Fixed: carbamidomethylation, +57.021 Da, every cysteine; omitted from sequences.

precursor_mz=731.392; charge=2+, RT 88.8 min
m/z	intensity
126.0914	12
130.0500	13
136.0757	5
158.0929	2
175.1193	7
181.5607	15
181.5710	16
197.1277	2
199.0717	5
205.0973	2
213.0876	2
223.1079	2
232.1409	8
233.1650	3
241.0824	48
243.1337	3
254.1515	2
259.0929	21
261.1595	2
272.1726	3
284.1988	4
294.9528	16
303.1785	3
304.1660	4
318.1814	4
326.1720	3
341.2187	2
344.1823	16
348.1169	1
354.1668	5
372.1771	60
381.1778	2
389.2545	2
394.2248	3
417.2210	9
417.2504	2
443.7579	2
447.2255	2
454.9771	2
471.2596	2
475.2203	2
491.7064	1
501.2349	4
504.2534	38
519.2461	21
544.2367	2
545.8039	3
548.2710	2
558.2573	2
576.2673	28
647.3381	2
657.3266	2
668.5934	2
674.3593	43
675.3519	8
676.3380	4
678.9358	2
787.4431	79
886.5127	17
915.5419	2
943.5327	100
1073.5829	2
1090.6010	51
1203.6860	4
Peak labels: y1 = 175.1193; y2 = 232.1409; y3 = 303.1785; y4 = 417.2210; y5 = 504.2534; y6 = 674.3593; y7 = 787.4431; y7^2+ = 394.2248; y8 = 886.5127; y8^2+ = 443.7579; y9 = 943.5327; y10 = 1090.6010; y10^2+ = 545.8039; y11 = 1203.6860; b1 = 130.0500; b2 = 259.0929; b3 = 372.1771; b4 = 519.2461; b5 = 576.2673; y1-NH3 = 158.0929; y10-NH3 = 1073.5829; b2-H2O = 241.0824; b3-H2O = 354.1668; b4-H2O = 501.2349; b5-H2O = 558.2573; b6-H2O = 657.3266; a3 = 344.1823; a5 = 548.2710; internal FG = 205.0973; internal LF-CO = 233.1650; internal EL = 243.1337; internal LF = 261.1595; internal LK[Acetyl] = 284.1988; internal FGV = 304.1660; internal LFG = 318.1814; internal LFGV = 417.2504; internal ELFG = 447.2255; Imm-K(ac)-NH3 = 126.0914
Possible peptides:
1) [Acetyl]-SELFGVLK[Acetyl]SNAGR | 0.99
Mods: acetylation on the N-terminus and acetylation on K8
Elemental formula: C64H104N18O21
Calculated monoisotopic mass: 1460.7623 Da
Share of listed intensity explained: 86%
Bond coverage: 12 of 12
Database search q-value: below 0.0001
Protein's organism: Saccharomyces cerevisiae
Stretches of unproven order: none

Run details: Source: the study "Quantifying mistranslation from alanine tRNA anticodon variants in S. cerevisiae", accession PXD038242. Sampled organism(s): Saccharomyces cerevisiae. Sample conditions: material: cells; medium: medium lacking leucine and uracil. Enzymatic digestion was performed using trypsin. Note that the data were acquired on Orbitrap Eclipse with HCD fragmentation.